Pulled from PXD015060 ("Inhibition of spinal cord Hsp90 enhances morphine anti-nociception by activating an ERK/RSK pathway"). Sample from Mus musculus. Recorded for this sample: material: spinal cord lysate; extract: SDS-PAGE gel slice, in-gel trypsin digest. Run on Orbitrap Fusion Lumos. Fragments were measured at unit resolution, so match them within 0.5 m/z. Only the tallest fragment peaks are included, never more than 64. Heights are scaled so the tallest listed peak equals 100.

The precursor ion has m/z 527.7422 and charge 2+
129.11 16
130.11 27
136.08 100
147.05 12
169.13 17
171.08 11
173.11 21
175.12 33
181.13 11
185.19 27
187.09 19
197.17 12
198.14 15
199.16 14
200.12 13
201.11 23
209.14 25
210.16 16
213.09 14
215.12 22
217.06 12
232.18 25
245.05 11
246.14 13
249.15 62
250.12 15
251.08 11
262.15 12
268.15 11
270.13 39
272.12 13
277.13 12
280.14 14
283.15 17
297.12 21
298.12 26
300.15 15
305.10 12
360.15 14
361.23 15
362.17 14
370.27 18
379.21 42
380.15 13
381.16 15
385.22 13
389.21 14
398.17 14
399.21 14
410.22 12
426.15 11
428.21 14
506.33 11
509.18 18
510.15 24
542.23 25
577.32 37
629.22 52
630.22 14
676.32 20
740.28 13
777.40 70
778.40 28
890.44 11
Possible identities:
#1 [Ammonia-loss]-QWQSYFGR | 99%
Chemical formula: C50H63N13O13
Monoisotopic mass: 1053.4668 Da
Intensity explained: 35%
Bond coverage: 6 of 7
Peak labels:
y1	175.12
y2	232.18
y3	379.21
y4	542.23
y5	629.22
b2	298.12
b3	426.15
b5	676.32
y2-NH3	215.12
y3-H2O	361.23
b2-H2O	280.14
a2	270.13
a3	398.17
imm(Y)	136.08
y3 isotope	380.15
y5 isotope	630.22